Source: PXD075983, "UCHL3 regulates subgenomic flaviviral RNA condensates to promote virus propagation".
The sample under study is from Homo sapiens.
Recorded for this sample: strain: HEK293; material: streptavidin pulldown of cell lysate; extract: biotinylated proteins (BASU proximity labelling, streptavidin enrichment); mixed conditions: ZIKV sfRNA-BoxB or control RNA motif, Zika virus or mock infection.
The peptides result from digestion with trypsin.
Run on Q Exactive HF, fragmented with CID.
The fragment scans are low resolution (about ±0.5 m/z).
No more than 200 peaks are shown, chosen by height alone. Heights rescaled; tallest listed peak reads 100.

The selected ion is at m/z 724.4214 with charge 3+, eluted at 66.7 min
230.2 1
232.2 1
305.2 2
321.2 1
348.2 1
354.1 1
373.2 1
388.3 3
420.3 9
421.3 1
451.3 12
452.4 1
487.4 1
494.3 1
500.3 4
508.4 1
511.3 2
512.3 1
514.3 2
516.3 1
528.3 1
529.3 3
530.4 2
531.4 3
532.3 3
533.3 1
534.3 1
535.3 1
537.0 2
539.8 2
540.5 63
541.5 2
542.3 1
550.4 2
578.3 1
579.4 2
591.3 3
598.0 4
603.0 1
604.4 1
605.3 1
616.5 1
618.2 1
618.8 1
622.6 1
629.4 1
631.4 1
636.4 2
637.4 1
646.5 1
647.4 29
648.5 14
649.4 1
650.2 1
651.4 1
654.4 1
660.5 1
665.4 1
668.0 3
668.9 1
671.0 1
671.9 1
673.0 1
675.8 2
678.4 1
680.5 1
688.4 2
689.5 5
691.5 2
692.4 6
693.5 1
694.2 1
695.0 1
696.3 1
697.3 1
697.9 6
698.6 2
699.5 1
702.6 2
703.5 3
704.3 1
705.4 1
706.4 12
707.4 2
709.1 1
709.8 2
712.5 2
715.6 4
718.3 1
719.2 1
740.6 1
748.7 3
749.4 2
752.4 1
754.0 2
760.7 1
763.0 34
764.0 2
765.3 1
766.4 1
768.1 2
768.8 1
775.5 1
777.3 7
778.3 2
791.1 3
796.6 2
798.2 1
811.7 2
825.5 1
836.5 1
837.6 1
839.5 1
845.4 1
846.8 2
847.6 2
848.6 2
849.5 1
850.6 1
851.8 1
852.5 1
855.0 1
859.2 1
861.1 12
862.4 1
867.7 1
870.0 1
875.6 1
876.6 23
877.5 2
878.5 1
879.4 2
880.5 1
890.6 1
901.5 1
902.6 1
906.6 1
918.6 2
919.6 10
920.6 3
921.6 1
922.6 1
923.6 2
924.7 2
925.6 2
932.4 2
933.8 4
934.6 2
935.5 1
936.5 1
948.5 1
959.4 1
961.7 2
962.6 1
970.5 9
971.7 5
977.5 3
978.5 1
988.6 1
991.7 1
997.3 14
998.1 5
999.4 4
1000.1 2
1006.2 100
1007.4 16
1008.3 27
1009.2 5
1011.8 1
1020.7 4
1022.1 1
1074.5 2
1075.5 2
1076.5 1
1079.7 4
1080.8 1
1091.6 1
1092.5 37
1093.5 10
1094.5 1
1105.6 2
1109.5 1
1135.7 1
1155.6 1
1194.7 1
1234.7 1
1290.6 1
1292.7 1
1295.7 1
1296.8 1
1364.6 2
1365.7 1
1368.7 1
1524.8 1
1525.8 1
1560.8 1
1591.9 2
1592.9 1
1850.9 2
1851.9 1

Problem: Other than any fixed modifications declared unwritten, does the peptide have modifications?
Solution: Yes, it is modified: a TMTpro tag on the N-terminus, a TMTpro tag on K9 and a TMTpro tag on K12.

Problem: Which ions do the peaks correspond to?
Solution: {"451.3": "y1", "550.4": "y2", "647.4": "y3", "1079.7": "y4", "540.5": "y4^2+", "598.0": "y5^2+", "697.9": "y7^2+", "791.1": "y9^2+", "420.3": "b1", "591.3": "b3", "777.3": "b5", "977.5": "b7", "1092.5": "b8", "861.1": "b11^2+", "1075.5": "b8-NH3", "876.6": "y11^2+ or b6", "421.3": "b1 isotope", "452.4": "y1 isotope", "778.3": "b5 isotope", "978.5": "b7 isotope", "1076.5": "b8-NH3 isotope", "1080.8": "y4 isotope", "1093.5": "b8 isotope"}

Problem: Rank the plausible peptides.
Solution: (+304.21)-DGNGEVTDK(+304.21)PVK(+304.21) (confidence 99%)

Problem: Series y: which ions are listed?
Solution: y1, y2, y3, y4, y5, y7 and y9.

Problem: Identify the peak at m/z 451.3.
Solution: Ion: y1. m/z: 451.3. Corresponds to the last residue (K), charge 1+.

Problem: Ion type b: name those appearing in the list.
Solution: b1, b3, b5, b7, b8 and b11.

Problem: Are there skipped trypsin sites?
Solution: No missed cleavages.